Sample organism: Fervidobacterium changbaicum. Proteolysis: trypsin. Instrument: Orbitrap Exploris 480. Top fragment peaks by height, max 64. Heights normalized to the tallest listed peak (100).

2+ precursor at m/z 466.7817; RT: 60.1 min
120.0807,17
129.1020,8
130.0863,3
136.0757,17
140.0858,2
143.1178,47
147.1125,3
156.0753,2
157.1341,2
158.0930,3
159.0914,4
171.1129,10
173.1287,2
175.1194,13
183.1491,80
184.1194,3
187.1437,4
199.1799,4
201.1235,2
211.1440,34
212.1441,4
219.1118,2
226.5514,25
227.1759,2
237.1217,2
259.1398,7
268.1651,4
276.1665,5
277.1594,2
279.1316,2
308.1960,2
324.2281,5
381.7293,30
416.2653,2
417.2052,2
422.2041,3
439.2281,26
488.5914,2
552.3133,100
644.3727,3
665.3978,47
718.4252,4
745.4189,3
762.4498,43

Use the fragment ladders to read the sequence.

A precursor at m/z 466.7817 with charge 2+ means a neutral mass of 931.549 Da.

Reading the y ions from the C-terminus, with water plus a proton (19.018) as the start:
y1 175.1194: +156.1016 = R
y2 276.1665: +101.0471 = T
y3 439.2281: +163.0616 = Y
y4 552.3133: +113.0852 = L/I
y5 665.3978: +113.0845 = L/I
y6 762.4498: +97.0520 = P
Last y ion to whole peptide (MH+): 170.11 = a gap consistent with A + V, or G + L/I

Here is the b series, read from the N-terminus and starting from a proton (1.007):
b2 171.1129: +170.1056 = a gap consistent with A + V, or G + L/I
b3 268.1651: +97.0522 = P

Reading, N- to C-terminus: [gap 170.1056]PLLYTR (unresolved stretches are given as masses). Read L as L or I.

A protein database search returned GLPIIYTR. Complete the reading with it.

170.1056: GL, 170.106 by calculation
Its calculated mass is 931.549 Da, and the precursor gives 931.549.

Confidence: confident
Fragment annotation: y1 +R 175.1194, y2 +T 276.1665, y3 +Y 439.2281, y4 +I 552.3133, y5 +I 665.3978, y6 +P 762.4498, y6++ 381.7293, b2 +GL 171.1129, b3 +P 268.1651, y1-NH3 158.0930, y2-NH3 259.1398, y3-NH3 422.2041, y6-NH3 745.4189, a2 143.1178, internal LP-CO 183.1491, internal II-CO 199.1799, internal LP 211.1440, internal II 227.1759, internal LPI 324.2281, imm(Y) 136.0757